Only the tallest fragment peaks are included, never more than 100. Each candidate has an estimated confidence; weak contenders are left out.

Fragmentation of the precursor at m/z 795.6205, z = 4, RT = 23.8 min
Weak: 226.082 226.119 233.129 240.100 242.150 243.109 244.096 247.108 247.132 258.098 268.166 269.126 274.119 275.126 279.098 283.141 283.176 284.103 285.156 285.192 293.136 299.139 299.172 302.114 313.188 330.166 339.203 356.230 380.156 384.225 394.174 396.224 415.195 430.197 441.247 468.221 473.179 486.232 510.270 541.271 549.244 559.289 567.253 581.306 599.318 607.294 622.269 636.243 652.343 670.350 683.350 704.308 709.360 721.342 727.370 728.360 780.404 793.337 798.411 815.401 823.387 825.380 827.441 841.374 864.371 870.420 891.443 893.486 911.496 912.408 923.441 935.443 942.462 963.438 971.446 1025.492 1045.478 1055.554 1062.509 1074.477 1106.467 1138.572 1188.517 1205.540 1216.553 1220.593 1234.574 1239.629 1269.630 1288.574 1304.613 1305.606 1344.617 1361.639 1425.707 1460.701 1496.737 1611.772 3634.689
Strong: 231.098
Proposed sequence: AAVAAGGTQALYDWNGVNQGNANGNHQAVVPD
How sure: high, 90%
Explained intensity: 41% | Bond coverage: 10 of 31 | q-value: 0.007 | Measured neutral mass: 3178.453 Da
Peak annotations: y2 = 231.10 | b3 = 242.15 | int(GNA) = 243.11 | a4 = 285.19 | int(QAV) = 299.17 | b4 = 313.19 | y3 = 330.17 | a5 = 356.23 | b5 = 384.23 | b6 = 441.25 | int(DWNG) = 473.18 | b8-H2O = 581.31 | b8 = 599.32 | b9-H2O = 709.36 | b9 = 727.37 | b10-H2O = 780.40 | b10 = 798.41 | b11-H2O = 893.49 | b11 = 911.50

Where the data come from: The sample is from Pseudomonas aeruginosa. Recorded for this sample: material: purified CbpD protein. The digesting enzyme was trypsin. The peptides were measured on Q Exactive.